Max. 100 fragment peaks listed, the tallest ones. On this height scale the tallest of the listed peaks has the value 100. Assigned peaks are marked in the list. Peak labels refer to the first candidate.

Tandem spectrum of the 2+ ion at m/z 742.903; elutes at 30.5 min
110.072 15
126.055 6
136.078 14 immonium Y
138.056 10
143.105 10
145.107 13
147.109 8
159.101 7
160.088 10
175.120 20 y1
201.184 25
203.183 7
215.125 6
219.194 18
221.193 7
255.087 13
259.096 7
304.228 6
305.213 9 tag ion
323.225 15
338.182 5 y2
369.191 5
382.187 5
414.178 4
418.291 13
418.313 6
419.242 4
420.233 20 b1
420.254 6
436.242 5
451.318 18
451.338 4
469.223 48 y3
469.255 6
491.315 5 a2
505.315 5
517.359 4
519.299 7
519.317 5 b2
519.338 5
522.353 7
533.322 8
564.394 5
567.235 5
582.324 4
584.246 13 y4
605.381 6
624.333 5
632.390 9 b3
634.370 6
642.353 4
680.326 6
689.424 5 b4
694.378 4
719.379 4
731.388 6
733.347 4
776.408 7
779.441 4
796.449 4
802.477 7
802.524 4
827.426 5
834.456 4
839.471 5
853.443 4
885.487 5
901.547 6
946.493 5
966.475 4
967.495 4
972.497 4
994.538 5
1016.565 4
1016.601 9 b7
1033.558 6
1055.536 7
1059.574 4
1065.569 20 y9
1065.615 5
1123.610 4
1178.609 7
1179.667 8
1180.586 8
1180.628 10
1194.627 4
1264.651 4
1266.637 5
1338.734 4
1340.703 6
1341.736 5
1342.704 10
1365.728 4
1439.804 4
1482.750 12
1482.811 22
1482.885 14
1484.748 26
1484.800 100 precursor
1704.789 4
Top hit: (itraq8)-DVIGLVN(deam)MYR (0.99)
Modifications: an iTRAQ 8-plex tag on the N-terminus and deamidation on N7 | Intensity explained: 31% | Cleavages seen: 8 of 9 | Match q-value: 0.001 | Organism: Arachis hypogaea | Stretches of unproven order: L5-V6

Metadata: Organism(s): Arachis hypogaea. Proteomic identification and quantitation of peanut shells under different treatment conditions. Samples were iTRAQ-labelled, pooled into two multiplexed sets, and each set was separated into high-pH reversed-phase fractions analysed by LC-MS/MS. The sample: run type: fraction series; material: shell; extract: high-pH reversed-phase peptide fraction; itraq channels: mixed treatment conditions. Proteins were subjected to digestion with trypsin. Mass spectrometer: TripleTOF 5600.